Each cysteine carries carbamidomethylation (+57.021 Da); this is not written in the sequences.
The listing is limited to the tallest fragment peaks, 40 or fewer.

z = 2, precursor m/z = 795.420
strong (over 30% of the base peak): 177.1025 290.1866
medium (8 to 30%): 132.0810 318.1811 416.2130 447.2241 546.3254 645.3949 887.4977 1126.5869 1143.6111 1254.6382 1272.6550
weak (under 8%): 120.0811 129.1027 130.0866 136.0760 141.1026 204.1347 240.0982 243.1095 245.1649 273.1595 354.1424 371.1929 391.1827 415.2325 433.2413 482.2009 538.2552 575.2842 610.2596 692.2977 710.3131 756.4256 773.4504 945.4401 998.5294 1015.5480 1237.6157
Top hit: LTSSQSLVIVDENGK
Match confidence: 60%
Measured neutral mass: 1588.825 Da
Assignments: 129.10 (y_1-H2O), 130.09 (y_1-NH3), 204.13 (y_2), 318.18 (y_3), 371.19 (b_4-H2O), 416.21 (int. SQSL), 447.22 (y_4), 1126.59 (b_11-NH3), 1143.61 (b_11), 1254.64 (b_12-H2O), 1272.66 (b_12)

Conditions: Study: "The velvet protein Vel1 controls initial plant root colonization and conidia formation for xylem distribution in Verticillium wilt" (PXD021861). The sample was sourced from Verticillium dahliae JR2. Mycelium grown 72 h in potato dextrose medium; lysate GFP-Trap pull-down, glycine elution, chloroform-methanol precipitation, RapiGest, trypsin digestion, StageTip cleanup; nanoLC on PepMap C18 50 cm column, Q Exactive HF, HCD, label-free quantification. Conditions of this sample: strain: JR2; material: mycelium; medium: potato dextrose medium; time: 72 h growth; extract: GFP-Trap affinity pull-down. Enzyme used for proteolysis: trypsin. Run on Q Exactive HF. Multiply charged fragments may be listed at their singly charged m/z, since the data were charge-deconvoluted.